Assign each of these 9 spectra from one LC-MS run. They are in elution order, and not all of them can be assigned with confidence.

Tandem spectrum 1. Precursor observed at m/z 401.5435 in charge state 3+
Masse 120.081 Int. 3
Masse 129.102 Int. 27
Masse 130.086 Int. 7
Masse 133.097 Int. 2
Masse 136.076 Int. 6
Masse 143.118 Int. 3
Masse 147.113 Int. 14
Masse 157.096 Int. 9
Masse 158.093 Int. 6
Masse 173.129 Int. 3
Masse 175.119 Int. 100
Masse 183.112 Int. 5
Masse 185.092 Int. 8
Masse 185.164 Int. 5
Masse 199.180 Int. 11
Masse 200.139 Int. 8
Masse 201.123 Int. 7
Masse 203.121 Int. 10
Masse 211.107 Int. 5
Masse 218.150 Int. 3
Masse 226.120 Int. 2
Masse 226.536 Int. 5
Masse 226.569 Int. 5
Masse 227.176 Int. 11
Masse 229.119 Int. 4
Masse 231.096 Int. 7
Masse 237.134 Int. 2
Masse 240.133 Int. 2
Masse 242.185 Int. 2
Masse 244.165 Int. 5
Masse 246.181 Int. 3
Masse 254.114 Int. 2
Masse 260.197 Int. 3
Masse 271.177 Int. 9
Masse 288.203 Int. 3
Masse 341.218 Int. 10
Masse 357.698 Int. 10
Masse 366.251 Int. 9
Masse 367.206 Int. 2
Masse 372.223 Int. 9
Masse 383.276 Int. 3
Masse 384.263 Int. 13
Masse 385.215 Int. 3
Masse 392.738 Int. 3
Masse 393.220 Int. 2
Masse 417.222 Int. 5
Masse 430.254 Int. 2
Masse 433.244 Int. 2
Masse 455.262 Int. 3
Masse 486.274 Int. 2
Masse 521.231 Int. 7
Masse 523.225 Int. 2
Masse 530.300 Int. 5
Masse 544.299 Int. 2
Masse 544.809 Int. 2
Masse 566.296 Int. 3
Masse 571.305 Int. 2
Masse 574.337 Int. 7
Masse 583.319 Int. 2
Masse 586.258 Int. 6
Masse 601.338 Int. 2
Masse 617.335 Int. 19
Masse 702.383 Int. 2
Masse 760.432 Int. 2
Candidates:
  NKDYVQNPPK | 90%
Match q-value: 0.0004
Fragment ions: [(129.102, "y1-H2O"), (130.086, "y1-NH3"), (136.076, "Y immonium"), (147.113, "y1"), (226.120, "b2-NH3"), (244.165, "y2"), (341.218, "y3"), (455.262, "y4"), (521.231, "b4"), (566.296, "y5-NH3"), (583.319, "y5")]

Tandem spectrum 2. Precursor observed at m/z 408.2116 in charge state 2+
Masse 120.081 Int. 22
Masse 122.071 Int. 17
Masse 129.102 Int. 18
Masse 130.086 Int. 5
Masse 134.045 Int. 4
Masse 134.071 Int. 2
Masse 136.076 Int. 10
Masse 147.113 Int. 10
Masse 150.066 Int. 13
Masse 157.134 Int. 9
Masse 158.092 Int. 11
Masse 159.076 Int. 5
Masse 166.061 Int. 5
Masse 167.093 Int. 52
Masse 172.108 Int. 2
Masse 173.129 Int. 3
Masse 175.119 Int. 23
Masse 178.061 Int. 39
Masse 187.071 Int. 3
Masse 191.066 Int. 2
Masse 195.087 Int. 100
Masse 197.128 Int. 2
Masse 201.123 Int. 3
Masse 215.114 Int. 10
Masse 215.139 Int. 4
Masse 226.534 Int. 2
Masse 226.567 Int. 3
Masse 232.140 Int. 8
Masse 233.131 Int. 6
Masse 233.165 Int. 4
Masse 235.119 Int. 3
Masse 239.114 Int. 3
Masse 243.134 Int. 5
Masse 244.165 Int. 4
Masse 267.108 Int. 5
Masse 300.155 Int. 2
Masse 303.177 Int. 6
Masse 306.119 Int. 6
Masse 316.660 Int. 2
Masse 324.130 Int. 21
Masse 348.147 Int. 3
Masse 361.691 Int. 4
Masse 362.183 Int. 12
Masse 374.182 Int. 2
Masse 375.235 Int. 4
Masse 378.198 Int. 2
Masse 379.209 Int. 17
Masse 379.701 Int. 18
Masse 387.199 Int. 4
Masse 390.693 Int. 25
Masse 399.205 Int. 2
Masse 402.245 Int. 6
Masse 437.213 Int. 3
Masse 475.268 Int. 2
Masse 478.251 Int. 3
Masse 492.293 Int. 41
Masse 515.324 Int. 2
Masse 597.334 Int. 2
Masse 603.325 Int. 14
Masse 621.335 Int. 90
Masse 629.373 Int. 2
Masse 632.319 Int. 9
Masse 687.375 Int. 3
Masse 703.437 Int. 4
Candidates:
  GHELFGR | 99%
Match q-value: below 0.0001
Fragment ions: [(120.081, "F immonium"), (158.092, "y1-NH3"), (167.093, "a2"), (175.119, "y1"), (195.087, "b2"), (215.114, "y2-NH3"), (215.139, "int(EL-CO)"), (232.140, "y2"), (239.114, "int(HE-CO)"), (243.134, "int(EL)"), (267.108, "int(HE)"), (306.119, "b3-H2O"), (324.130, "b3"), (362.183, "y3-NH3"), (379.209, "y3"), (379.701, "y6^2"), (399.205, "precursor-H2O^2"), (437.213, "b4"), (475.268, "y4-NH3"), (492.293, "y4"), (603.325, "y5-H2O"), (621.335, "y5")]

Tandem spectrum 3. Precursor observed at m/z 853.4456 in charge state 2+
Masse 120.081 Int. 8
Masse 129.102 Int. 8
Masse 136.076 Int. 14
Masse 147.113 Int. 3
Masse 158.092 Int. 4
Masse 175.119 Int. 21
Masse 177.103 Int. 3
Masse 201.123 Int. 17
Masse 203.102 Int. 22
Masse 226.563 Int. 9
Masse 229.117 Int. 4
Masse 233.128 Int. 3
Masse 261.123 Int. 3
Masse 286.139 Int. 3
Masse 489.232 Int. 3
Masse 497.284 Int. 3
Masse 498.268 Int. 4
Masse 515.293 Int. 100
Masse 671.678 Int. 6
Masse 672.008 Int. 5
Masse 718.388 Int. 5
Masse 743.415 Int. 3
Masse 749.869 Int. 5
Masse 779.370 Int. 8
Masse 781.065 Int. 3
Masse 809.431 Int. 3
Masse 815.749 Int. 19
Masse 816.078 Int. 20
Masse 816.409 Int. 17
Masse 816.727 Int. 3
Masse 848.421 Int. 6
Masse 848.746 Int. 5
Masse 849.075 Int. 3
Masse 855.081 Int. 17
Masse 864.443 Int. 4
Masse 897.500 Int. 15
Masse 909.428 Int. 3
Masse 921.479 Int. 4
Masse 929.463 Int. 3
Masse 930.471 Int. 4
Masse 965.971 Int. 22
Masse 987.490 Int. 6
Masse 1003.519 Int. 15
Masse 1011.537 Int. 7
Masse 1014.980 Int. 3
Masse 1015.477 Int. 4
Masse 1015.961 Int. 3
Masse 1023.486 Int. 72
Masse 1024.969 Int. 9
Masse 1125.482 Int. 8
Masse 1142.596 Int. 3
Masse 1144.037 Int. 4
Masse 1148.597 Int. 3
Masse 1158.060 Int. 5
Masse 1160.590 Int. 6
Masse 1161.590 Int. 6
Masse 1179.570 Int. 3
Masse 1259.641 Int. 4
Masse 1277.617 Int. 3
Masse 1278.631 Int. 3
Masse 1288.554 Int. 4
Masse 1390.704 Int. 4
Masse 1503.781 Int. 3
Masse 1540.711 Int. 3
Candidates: unidentified

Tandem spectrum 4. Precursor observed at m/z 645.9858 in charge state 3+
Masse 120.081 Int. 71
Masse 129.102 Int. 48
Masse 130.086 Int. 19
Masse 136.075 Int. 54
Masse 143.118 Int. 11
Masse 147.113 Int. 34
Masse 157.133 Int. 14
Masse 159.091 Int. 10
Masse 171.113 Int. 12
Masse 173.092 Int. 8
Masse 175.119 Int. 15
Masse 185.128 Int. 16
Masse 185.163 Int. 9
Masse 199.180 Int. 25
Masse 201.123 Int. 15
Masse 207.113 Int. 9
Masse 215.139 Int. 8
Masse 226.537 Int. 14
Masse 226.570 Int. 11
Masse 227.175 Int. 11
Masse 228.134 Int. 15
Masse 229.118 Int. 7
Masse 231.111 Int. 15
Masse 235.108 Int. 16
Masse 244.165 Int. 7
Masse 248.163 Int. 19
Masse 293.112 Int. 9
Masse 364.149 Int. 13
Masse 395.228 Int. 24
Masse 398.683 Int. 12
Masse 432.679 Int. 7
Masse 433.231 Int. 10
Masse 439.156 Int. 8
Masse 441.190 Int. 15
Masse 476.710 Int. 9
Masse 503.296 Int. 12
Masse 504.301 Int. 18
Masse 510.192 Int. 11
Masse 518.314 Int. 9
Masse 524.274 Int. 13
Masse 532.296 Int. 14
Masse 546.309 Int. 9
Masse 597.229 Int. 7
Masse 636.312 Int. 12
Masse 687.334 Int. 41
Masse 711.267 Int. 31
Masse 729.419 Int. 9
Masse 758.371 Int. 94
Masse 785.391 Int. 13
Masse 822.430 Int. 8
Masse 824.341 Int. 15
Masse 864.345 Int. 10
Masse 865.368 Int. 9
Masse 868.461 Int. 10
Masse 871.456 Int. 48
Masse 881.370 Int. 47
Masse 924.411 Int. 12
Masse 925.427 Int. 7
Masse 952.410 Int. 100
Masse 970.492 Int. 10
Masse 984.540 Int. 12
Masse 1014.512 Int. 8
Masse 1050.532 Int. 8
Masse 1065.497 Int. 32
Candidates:
  N[+0.9840]GEHASNLGALIAYEFTK | 90%
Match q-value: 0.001
Fragment ions: [(120.081, "F immonium"), (129.102, "y1-H2O"), (130.086, "y1-NH3"), (136.075, "Y immonium"), (143.118, "int(LG-CO)"), (147.113, "y1"), (157.133, "int(AL-CO)"), (171.113, "int(LG)"), (185.128, "int(AL)"), (199.180, "int(LI-CO)"), (207.113, "int(AY-CO)"), (227.175, "int(LI)"), (228.134, "int(NL)"), (235.108, "int(AY)"), (248.163, "y2"), (293.112, "int(YE)"), (364.149, "int(AYE)"), (395.228, "y3"), (432.679, "b9-NH3^2"), (439.156, "b4"), (441.190, "b9^2"), (476.710, "b10^2"), (510.192, "b5"), (524.274, "y4"), (597.229, "b6"), (687.334, "y5"), (711.267, "b7"), (758.371, "y6"), (864.345, "b9-NH3"), (871.456, "y7"), (881.370, "b9"), (924.411, "a10"), (952.410, "b10"), (984.540, "y8"), (1065.497, "b11")]

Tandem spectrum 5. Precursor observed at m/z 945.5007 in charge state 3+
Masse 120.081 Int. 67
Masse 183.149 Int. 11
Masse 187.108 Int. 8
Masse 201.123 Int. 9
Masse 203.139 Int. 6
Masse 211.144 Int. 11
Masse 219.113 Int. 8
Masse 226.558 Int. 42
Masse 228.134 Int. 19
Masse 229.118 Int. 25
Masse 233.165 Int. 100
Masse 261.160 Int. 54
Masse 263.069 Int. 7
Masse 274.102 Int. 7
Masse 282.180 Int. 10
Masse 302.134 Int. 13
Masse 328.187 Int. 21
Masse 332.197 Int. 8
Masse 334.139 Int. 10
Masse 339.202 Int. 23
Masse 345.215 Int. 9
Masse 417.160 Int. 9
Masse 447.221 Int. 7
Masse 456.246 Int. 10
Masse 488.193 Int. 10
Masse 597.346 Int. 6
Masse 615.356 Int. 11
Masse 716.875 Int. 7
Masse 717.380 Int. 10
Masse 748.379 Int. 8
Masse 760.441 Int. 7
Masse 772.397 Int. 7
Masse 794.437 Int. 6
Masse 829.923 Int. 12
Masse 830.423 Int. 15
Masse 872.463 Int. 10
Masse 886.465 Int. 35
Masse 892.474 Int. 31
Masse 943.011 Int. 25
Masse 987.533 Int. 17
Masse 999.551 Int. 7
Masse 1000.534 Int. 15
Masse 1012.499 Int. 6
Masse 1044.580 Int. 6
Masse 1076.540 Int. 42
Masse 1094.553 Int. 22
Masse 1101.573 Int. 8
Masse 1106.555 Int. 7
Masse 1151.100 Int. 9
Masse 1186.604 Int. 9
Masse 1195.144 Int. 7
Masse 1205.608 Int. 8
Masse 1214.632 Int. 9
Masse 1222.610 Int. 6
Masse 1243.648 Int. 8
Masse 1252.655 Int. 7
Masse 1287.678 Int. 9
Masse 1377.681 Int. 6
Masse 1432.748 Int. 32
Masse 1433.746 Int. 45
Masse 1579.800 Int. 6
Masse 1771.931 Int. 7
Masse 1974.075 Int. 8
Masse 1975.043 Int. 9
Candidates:
  LFADSVDIPIALHLDHGKHFEYIIA | 90%
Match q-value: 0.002
Fragment ions: [(120.081, "F immonium"), (203.139, "y2"), (233.165, "a2"), (261.160, "b2"), (274.102, "int(ADS)"), (282.180, "int(PIA)"), (302.134, "int(DSV)"), (328.187, "int(VDI)"), (332.197, "b3"), (334.139, "int(FAD)"), (417.160, "int(DSVD)"), (447.221, "b4"), (987.533, "y17^2"), (1214.632, "y10"), (1243.648, "y22-NH3^2"), (1287.678, "y23^2"), (1579.800, "y13"), (1974.075, "y17")]

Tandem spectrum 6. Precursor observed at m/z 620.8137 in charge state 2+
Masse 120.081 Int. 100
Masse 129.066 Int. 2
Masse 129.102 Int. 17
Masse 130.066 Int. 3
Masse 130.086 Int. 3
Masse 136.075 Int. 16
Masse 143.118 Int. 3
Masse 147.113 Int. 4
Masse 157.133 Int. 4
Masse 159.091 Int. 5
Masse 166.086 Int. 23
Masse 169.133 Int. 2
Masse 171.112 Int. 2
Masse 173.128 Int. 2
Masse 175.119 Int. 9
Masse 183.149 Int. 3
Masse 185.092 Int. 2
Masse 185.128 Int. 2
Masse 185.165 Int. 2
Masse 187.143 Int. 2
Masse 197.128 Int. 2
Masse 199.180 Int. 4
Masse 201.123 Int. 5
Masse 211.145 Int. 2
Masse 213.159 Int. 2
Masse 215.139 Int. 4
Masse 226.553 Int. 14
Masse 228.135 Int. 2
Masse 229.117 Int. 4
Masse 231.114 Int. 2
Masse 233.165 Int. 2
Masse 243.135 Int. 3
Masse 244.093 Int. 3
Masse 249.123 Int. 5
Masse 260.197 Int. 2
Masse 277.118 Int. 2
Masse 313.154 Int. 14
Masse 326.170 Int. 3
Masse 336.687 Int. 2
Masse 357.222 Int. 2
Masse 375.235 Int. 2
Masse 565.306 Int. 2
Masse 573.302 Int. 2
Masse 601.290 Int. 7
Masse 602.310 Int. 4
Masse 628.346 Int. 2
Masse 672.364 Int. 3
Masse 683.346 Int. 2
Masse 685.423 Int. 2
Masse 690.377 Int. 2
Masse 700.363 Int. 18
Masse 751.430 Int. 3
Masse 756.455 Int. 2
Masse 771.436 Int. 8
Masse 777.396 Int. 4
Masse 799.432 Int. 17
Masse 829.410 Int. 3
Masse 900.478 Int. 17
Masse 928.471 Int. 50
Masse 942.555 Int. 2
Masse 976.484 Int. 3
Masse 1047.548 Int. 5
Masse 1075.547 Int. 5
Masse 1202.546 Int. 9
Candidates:
  SLRDEVVEFF | 99%
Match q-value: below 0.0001
Fragment ions: [(120.081, "F immonium"), (166.086, "y1"), (173.128, "a2"), (201.123, "b2"), (229.117, "int(EV)"), (249.123, "int(EF-CO)"), (277.118, "int(EF)"), (313.154, "y2"), (357.222, "b3"), (573.302, "a5"), (601.290, "b5"), (672.364, "a6"), (683.346, "b6-NH3"), (700.363, "b6"), (771.436, "a7"), (799.432, "b7"), (900.478, "a8"), (928.471, "b8"), (1047.548, "a9"), (1075.547, "b9")]

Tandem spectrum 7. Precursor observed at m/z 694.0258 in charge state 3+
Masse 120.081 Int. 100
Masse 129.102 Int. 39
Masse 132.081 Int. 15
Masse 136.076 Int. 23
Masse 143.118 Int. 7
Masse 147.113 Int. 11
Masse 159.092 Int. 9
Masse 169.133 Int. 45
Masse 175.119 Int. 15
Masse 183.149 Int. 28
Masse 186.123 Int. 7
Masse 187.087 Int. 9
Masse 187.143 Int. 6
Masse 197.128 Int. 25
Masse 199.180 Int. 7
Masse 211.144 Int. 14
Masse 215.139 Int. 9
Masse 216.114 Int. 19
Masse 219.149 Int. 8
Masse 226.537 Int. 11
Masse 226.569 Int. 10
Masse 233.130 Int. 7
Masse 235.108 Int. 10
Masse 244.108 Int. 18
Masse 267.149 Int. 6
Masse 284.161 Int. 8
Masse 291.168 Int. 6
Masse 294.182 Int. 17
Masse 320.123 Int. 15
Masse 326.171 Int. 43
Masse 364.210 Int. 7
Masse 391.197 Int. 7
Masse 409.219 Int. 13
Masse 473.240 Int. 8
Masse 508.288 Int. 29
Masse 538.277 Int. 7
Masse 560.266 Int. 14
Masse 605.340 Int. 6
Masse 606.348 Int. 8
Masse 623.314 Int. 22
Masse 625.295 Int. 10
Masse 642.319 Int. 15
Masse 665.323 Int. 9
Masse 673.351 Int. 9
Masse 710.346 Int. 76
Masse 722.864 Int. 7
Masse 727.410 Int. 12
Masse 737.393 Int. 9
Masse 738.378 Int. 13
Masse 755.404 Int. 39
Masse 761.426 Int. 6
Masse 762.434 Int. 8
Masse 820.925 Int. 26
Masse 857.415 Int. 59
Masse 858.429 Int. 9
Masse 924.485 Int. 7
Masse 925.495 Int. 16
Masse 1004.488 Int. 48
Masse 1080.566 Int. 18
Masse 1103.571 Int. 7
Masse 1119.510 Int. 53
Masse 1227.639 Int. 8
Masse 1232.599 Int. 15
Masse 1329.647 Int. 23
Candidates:
  GWPVPVFGHVSMILGPDGSK | 85%
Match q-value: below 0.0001
Fragment ions: [(120.081, "F immonium"), (129.102, "y1-H2O"), (147.113, "y1"), (159.092, "W immonium"), (216.114, "a2"), (244.108, "b2"), (291.168, "y3"), (560.266, "y6"), (673.351, "y7"), (722.864, "y14^2"), (820.925, "y16^2"), (1103.571, "y11")]

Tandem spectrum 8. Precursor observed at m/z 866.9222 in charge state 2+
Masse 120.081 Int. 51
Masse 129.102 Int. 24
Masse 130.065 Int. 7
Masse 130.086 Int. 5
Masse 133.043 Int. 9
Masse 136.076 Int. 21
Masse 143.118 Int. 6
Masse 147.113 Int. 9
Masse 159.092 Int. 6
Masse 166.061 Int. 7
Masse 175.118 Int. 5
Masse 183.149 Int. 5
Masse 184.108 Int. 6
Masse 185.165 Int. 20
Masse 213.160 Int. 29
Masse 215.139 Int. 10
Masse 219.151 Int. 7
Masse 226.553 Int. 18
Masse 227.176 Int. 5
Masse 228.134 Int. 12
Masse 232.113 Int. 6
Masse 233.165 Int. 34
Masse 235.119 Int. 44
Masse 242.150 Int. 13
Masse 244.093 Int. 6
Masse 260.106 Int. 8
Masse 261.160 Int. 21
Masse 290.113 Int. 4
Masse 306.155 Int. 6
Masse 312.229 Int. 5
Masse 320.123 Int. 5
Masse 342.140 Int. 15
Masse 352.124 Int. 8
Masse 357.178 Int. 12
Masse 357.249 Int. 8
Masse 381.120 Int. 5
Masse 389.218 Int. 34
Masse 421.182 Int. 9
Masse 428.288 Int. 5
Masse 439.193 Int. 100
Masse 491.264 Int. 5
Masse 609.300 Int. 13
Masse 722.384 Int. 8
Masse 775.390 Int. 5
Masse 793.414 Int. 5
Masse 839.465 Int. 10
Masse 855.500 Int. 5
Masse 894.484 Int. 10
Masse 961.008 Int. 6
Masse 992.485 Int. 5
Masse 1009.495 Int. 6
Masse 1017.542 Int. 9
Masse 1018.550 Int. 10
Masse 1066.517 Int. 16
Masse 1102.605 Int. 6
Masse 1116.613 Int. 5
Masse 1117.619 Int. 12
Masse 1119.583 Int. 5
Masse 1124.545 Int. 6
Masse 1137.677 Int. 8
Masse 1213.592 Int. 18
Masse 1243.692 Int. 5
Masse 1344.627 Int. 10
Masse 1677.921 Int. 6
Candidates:
  FLQMFGDTALGIPHAD | 99%
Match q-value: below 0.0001
Fragment ions: [(120.081, "F immonium"), (232.113, "int(QM-CO)"), (233.165, "a2"), (235.119, "int(PH)"), (242.150, "int(LQ)"), (260.106, "int(QM)"), (261.160, "b2"), (306.155, "int(PHA)"), (320.123, "int(FGD)"), (342.140, "y3"), (389.218, "b3"), (421.182, "y4-H2O"), (439.193, "y4"), (609.300, "y6"), (722.384, "y7"), (793.414, "y8"), (1009.495, "y10"), (1066.517, "y11"), (1124.545, "b10"), (1213.592, "y12"), (1344.627, "y13")]

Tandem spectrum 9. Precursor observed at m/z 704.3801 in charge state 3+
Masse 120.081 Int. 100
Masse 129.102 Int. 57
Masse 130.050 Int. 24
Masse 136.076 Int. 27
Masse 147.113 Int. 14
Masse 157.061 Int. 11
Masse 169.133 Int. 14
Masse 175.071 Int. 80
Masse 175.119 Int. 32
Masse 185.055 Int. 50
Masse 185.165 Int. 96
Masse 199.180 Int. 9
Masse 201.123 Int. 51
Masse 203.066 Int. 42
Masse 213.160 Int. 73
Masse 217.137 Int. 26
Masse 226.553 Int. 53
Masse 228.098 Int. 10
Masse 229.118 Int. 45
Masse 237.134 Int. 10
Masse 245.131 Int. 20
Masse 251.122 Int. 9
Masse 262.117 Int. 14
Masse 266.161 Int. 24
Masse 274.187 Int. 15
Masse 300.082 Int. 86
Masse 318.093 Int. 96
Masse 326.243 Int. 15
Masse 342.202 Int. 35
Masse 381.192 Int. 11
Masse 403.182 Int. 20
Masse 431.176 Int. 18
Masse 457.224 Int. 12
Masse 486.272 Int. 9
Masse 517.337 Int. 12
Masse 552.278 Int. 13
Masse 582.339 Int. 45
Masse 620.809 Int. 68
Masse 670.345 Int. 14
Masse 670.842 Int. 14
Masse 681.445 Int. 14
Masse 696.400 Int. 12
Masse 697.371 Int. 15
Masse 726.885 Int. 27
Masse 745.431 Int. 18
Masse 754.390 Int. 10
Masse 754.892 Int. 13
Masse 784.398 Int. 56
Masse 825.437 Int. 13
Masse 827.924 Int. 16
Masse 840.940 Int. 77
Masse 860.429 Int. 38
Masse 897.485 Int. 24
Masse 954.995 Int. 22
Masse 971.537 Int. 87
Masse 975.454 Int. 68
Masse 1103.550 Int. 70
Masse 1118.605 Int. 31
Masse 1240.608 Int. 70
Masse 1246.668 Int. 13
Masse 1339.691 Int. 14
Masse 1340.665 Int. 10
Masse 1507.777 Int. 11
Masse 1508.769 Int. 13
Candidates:
  LVIMFGGFQFPEVEKLEK | 99%
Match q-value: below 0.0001
Fragment ions: [(120.081, "F immonium"), (129.102, "y1-H2O"), (147.113, "y1"), (185.165, "a2"), (213.160, "b2"), (262.117, "int(FGG)"), (326.243, "b3"), (486.272, "y8^2"), (517.337, "y4"), (697.371, "y11^2"), (754.390, "y13^2"), (754.892, "y13^2+i"), (827.924, "y14^2"), (971.537, "y8"), (1118.605, "y9"), (1246.668, "y10"), (1507.777, "y13"), (1508.769, "y13+i")]

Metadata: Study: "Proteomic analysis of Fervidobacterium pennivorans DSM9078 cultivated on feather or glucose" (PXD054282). organism=Fervidobacterium pennivorans DSM 9078. Recorded for this sample: strain: DSM 9078; genome: CP003260. The protease here was trypsin. The spectra were recorded on Orbitrap Exploris 480.